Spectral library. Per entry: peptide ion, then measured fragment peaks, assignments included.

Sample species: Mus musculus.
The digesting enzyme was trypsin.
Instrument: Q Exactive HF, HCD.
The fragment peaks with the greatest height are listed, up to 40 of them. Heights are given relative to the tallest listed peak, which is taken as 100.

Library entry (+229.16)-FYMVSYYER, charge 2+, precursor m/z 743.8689
120.0810	14	imm(F)
136.0757	100	imm(Y)
158.0924	15	y1-NH3
175.1190	66	y1
186.1530	8	?
188.1596	10	?
219.1129	8	?
223.1078	8	?
230.1703	97	cleaved tag
230.1764	8	?
248.1809	8	?
265.1181	9	int(YE-CO)
267.1161	11	int(YM-CO)
269.1244	13	?
287.1349	11	y2-NH3
293.1130	11	int(YE)
295.1109	14	int(YM)
299.1385	7	?
301.4301	8	?
311.1386	7	?
323.9086	15	?
349.2430	22	a1
377.2380	33	b1
430.8151	9	?
450.1978	11	y3-NH3
490.8181	9	?
491.8206	11	?
512.3073	10	a2
540.3021	35	b2
671.3427	41	b3
717.3201	8	y5
770.4109	22	b4
839.4329	19	b5-H2O
857.4432	24	b5
947.4307	7	y7
1110.4927	12	y8
1328.5966	10	?
1329.5978	20	?
1331.6069	10	?
1332.6045	11	?
How sure: 99%

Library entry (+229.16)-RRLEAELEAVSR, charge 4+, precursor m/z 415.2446
143.1180	26	int(AV-CO)
155.0814	11	?
158.0924	39	y1-NH3
159.1127	6	int(VS-CO)
171.1128	9	int(AV)
175.1190	84	y1
187.1080	7	int(VS)
201.0870	12	int(EA)
202.1187	9	?
214.1555	8	?
214.1621	9	?
227.1138	9	?
230.1704	13	cleaved tag
244.1405	7	y2-H2O
245.1245	62	y2-NH3
252.8398	7	?
262.1510	100	y2
262.1715	13	b4^3
319.5330	19	?
328.8644	14	b6^3
343.2088	9	y3-H2O
344.1928	8	y3-NH3
361.2192	62	y3
370.2424	11	?
384.2396	24	b4-NH3^2
392.7530	33	b4^2
419.7580	10	b5-NH3^2
428.2714	13	b5^2
432.2564	98	y4
470.2820	36	?
478.7957	51	?
484.2800	38	b6-NH3^2
492.7932	72	b6^2
526.8242	10	?
535.3371	13	?
543.2886	31	y5-H2O
561.2991	26	y5
599.8596	13	?
613.8571	9	b8^2
750.4448	8	?
How sure: 99%